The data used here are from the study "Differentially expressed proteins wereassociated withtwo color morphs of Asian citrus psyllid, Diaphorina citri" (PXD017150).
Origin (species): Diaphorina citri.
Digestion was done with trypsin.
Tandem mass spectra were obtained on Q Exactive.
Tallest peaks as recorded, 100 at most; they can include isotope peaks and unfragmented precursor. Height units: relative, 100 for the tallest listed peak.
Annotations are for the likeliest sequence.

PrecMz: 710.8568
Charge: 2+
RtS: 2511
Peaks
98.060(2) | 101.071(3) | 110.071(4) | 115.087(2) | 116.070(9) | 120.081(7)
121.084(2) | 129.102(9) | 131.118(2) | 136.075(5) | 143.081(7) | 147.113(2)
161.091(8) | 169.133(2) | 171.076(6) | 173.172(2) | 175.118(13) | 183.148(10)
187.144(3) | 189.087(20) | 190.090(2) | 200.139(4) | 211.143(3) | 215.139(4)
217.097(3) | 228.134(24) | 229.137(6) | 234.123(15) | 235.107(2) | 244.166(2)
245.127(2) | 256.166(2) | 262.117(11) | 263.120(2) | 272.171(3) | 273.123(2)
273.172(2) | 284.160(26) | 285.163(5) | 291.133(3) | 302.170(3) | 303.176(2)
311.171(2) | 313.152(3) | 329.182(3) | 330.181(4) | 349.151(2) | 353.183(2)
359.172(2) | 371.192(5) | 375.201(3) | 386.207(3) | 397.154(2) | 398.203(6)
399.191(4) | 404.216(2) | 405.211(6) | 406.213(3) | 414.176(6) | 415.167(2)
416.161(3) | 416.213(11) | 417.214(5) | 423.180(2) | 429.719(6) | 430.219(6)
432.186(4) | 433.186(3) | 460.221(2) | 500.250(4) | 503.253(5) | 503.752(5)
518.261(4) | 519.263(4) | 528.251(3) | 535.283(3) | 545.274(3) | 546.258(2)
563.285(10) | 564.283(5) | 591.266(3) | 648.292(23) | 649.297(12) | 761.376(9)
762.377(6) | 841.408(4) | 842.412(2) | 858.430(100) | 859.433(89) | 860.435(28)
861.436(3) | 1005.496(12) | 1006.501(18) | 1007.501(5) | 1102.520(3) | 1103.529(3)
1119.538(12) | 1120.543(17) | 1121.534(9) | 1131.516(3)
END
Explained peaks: imm(F) = 120.081; a2+ = 161.091; b2-H2O+ = 171.076; y1+ = 175.118; internal PI-CO = 183.148; internal TI-CO = 187.144; b2+ = 189.087; b2+ 13C = 190.090; internal IN-CO = 200.139; internal PI = 211.143; internal TI = 215.139; internal IN = 228.134; internal IN 13C = 229.137; internal NF-CO = 234.123; internal FP = 245.127; internal NF = 262.117; internal NF 13C = 263.120; b3-H2O+ = 284.160; b3-H2O+ 13C = 285.163; b3+ = 302.170; internal TIN-H2O = 311.171; internal TIN = 329.182; internal NFP = 359.172; internal INF = 375.201; b4-H2O+ = 398.203; b4-NH3+ = 399.191; y3+ = 405.211; b4+ = 416.213; b4+ 13C = 417.214; y8++ = 429.719; y8++ 13C = 430.219; y9++ = 503.253; y9++ 13C = 503.752; a5+ = 535.283; b5-H2O+ = 545.274; b5-NH3+ = 546.258; b5+ = 563.285; y5+ = 591.266; y6+ = 648.292; y6+ 13C = 649.297; y7+ = 761.376; y7+ 13C = 762.377; y8-NH3+ = 841.408; y8-NH3+ 13C = 842.412; y8+ = 858.430; y8+ 13C = 859.433; y8+ 13C2 = 860.435; y8+ 13C3 = 861.436; y9+ = 1005.496; y10-NH3+ = 1102.520; y10-NH3+ 13C = 1103.529; y10+ = 1119.538; y10+ 13C = 1120.543
Putative IDs:
1) STINFPIGGETER (99%)
Modifications: none; Elemental formula: C61H97N17O22; Monoisotopic mass: 1419.6994 Da; Precursor mass error: -0.3 ppm; Cleavages seen: 9 of 12; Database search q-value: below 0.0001; Source protein: fumarate hydratase (LOC103512153, A0A1S4EES7); Protein's organism: Diaphorina citri; Precursor neutral mass: 1419.699 Da; Order not shown by the fragments: S1-T2, G9-E10, T11-E12